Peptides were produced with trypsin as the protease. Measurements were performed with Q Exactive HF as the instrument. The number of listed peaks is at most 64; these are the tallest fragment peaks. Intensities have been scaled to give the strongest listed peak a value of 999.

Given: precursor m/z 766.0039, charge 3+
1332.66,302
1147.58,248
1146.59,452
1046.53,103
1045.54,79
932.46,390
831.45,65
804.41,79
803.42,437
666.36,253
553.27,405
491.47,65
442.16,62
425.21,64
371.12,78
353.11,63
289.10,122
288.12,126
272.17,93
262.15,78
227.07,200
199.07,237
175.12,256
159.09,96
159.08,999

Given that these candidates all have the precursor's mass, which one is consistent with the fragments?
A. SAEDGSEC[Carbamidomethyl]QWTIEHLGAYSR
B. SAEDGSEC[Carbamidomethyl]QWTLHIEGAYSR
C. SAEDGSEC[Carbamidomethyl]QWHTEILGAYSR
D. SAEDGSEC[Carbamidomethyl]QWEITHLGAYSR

(A)

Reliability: 99%
Identified fragments: b2 159.08, y10 1146.59, y7 803.42, y5 553.27, y8 932.46, y11 1332.66, y1 175.12, y6 666.36, b3 288.12, int C[Carbamidomethyl]Q 289.10, Imm-W 159.09, y9 1045.54, y2 262.15, y3 425.21, b5-H2O 442.16